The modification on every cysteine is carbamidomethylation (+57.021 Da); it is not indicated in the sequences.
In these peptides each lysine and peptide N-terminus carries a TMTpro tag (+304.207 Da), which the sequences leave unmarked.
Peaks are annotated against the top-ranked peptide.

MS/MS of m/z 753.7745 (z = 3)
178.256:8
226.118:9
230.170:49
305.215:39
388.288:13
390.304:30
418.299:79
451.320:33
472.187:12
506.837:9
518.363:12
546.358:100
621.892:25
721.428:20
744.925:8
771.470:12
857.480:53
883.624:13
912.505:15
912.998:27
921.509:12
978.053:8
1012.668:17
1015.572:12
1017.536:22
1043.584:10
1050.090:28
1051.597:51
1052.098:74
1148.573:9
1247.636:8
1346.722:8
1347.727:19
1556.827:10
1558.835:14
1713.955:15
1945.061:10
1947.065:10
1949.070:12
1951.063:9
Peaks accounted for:
y1 +K	451.320
y2 +K	883.624
y3 +E	1012.668
y3++	506.837
y5++ +MV	621.892
y7++ +MD	744.925
y9 +PQ	1713.955
y9++	857.480
y10++ +Q	921.509
b1 +I	418.299
b2 +Q	546.358
b4 +PQ	771.470
b6 +MD	1017.536
b7 +M	1148.573
b8 +V	1247.636
y10-H2O++	912.505
y10-NH3++	912.998
a1	390.304
a2	518.363
int(QP)	226.118
int(PQMD)	472.187
whole tag	305.215
Suggested sequence: IQPQMDMVEKK (prob. 0.99)
Matched intensity: 60%
Bonds covered: 8 of 10
Order taken from the database: P3-Q4, M5-D6

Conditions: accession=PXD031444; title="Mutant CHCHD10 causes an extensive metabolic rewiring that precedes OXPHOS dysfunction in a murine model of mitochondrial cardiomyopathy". Biological source: Mus musculus. Sample details: material: heart. Digested with trypsin. These are HCD spectra acquired on Orbitrap Fusion Lumos.